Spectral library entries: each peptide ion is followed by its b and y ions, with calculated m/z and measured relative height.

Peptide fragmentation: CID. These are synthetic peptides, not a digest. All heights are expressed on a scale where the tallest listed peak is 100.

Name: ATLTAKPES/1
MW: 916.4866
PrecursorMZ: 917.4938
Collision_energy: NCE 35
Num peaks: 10
332.145 8 y3
387.224 27 b4
458.261 100 b5
460.240 33 y4
531.277 14 y5
586.356 53 b6
632.325 20 y6
683.409 14 b7
745.409 14 y7
812.451 82 b8

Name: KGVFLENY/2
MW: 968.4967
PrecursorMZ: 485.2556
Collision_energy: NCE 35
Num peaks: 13
182.081 54 y1
285.192 15 b3
296.124 50 y2
337.697 2 b6++
394.719 37 b7++
425.167 24 y3
432.261 29 b4
538.251 19 y4
545.345 64 b5
674.387 95 b6
685.319 14 y5
784.388 1 y6
788.430 100 b7

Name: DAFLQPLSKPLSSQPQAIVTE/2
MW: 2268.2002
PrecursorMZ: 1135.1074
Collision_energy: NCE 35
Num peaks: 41
334.140 6 b3
447.224 11 b4
461.261 4 y4
532.298 2 y5
575.282 14 b5
672.335 2 b6
692.877 1 b13++
742.901 2 y14++
757.409 62 y7
785.419 13 b7
847.970 7 y16++
869.462 4 b16++
872.451 21 b8
885.468 10 y8
904.981 44 b17++
911.999 14 y17++
961.523 90 b18++
968.541 7 y18++
972.500 8 y9
1000.546 21 b9
1011.057 100 b19++
1042.075 3 y19++
1059.532 14 y10
1061.581 42 b20++
1077.594 6 y20++
1097.599 2 b10
1172.616 1 y11
1210.683 19 b11
1269.668 57 y12
1297.715 12 b12
1384.747 11 b13
1397.763 12 y13
1484.796 10 y14
1512.806 70 b14
1597.880 2 y15
1609.858 1 b15
1694.932 42 y16
1737.917 5 b16
1808.954 9 b17
1822.991 2 y17
1922.038 4 b18

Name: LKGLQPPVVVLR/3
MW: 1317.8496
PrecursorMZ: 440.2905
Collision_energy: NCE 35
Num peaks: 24
242.186 2 b2
243.674 4 y4++
270.679 3 b5++
288.203 4 y2
299.208 2 b3
319.205 7 b6++
341.734 2 y6++
367.732 6 b7++
387.271 10 y3
390.261 100 y7++
412.292 3 b4
417.266 20 b8++
454.290 1 y8++
466.800 6 b9++
486.340 26 y4
516.334 2 b10++
539.343 2 y10++
540.350 27 b5
585.408 5 y5
603.390 13 y11++
637.403 2 b6
682.461 9 y6
779.514 5 y7
833.524 3 b8

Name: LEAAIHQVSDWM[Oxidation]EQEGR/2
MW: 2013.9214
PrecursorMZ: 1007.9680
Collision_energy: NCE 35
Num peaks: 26
385.208 8 b4
489.242 12 y4
498.292 8 b5
618.284 12 y5
635.351 46 b6
759.326 46 y12++
763.410 46 b7
765.320 21 y6
815.868 17 y13++
851.386 21 y14++
862.478 58 b8
886.905 100 y15++
892.401 4 b15++
949.510 17 b9
951.399 83 y7
1064.537 75 b10
1066.426 25 y8
1153.458 83 y9
1250.616 17 b11
1252.526 58 y10
1380.585 38 y11
1397.652 8 b12
1517.644 54 y12
1526.694 8 b13
1630.728 4 y13
1783.796 12 b15

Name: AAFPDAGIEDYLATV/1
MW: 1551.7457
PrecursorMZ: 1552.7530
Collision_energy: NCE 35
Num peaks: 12
743.372 4 b8
810.388 1 y7
872.415 5 b9
923.472 1 y8
980.494 4 y9
987.442 9 b10
1051.531 8 y10
1150.505 24 b11
1263.589 100 b12
1334.626 67 b13
1410.679 21 y13
1435.674 41 b14

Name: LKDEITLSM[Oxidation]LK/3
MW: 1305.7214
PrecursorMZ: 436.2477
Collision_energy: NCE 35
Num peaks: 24
242.186 4 b2
243.632 1 b4++
247.636 4 y4++
260.197 6 y2
300.174 25 b5++
304.178 40 y5++
350.697 55 b6++
354.702 71 y6++
357.213 3 b3
407.232 40 y3
411.244 2 y7++
450.755 2 b8++
475.765 2 y8++
486.256 7 b4
494.264 100 y4
524.273 6 b9++
533.278 5 y9++
580.815 3 b10++
597.326 4 y10++
599.340 39 b5
607.348 76 y5
700.388 30 b6
708.396 32 y6
813.472 1 b7

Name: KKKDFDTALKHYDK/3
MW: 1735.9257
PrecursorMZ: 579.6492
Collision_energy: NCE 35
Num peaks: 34
257.197 3 b2
262.140 2 y2
345.682 2 y5++
381.711 3 b6++
385.292 3 b3
402.224 4 y6++
425.203 8 y3
432.235 3 b7++
437.743 2 y7++
467.753 8 b8++
488.267 33 y8++
500.319 6 b4
524.295 14 b9++
545.780 6 y9++
562.262 54 y4
588.343 3 b10++
619.314 12 y10++
656.872 2 b11++
676.828 15 y11++
690.357 10 y5
738.404 12 b12++
740.875 28 y12++
762.414 23 b6
795.917 100 b13++
803.441 8 y6
804.923 52 y13++
863.462 2 b7
874.478 4 y7
934.499 3 b8
975.526 4 y8
1047.583 6 b9
1175.678 1 b10
1237.621 1 y10
1352.648 1 y11

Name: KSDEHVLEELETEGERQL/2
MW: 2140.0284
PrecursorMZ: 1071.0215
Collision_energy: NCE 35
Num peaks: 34
331.161 3 b3
416.262 10 y3
460.204 3 b4
545.304 2 y4
597.263 12 b5
602.326 32 y5
696.331 30 b6
723.360 1 y12++
731.368 12 y6
770.362 1 b13++
809.415 21 b7
832.416 52 y7
841.423 6 y14++
905.945 8 y15++
938.458 27 b8
941.445 16 b16++
961.458 39 y8
963.458 7 y16++
1005.474 37 b17++
1006.974 41 y17++
1074.543 11 y9
1180.584 19 b10
1203.585 46 y10
1309.627 29 b11
1332.628 55 y11
1410.675 8 b12
1445.712 100 y12
1539.717 20 b13
1544.780 32 y13
1596.739 2 b14
1681.839 19 y14
1725.781 7 b15
1810.882 15 y15
1925.909 2 y16

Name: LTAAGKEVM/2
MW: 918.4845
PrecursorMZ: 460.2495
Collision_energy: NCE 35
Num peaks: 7
215.139 37 b2
353.184 7 y7++
403.707 7 y8++
563.286 1 y5
634.323 31 y6
705.360 100 y7
806.408 7 y8

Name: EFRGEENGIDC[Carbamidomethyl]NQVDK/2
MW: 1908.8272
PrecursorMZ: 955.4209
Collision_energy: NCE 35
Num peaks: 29
361.208 5 y3
433.219 5 b3
489.267 2 y4
490.241 2 b4
603.310 5 y5
619.283 17 b5
710.804 2 y12++
711.291 5 b12++
748.326 17 b6
763.340 98 y6
775.320 7 b13++
817.365 7 y14++
824.855 5 b14++
862.369 15 b7
878.367 29 y7
882.368 17 b15++
890.900 100 y15++
919.390 10 b8
1032.474 39 b9
1048.473 10 y9
1147.501 100 b10
1162.516 17 y10
1291.558 12 y11
1307.532 7 b11
1421.575 10 b12
1477.622 7 y13
1549.634 12 b13
1648.702 15 b14
1763.729 15 b15

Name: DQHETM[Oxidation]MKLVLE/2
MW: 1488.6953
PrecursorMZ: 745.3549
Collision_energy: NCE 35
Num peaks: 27
244.093 4 b2
261.145 12 y2
360.213 1 y3
381.152 5 b3
440.238 3 y7++
445.163 1 b7++
473.297 3 y4
509.210 15 b8++
510.194 12 b4
565.752 32 b9++
601.392 27 y5
611.242 9 b5
615.286 86 b10++
623.812 42 y10++
671.828 100 b11++
687.841 24 y11++
732.432 8 y6
758.277 8 b6
879.468 3 y7
889.318 24 b7
980.516 14 y8
1017.413 9 b8
1109.558 9 y9
1130.497 10 b9
1229.565 27 b10
1246.617 4 y10
1342.649 4 b11

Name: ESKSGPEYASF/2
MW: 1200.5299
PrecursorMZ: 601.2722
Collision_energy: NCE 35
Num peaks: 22
217.082 9 b2
253.118 84 y2
324.155 21 y3
345.177 10 b3
432.209 88 b4
439.698 6 b8++
475.217 23 b9++
487.219 32 y4
489.230 15 b5
493.235 4 y9++
518.733 93 b10++
536.751 5 y10++
586.283 4 b6
616.261 2 y5
713.314 25 y6
715.326 26 b7
770.336 100 y7
857.368 28 y8
878.389 40 b8
949.426 85 b9
985.463 28 y9
1036.458 33 b10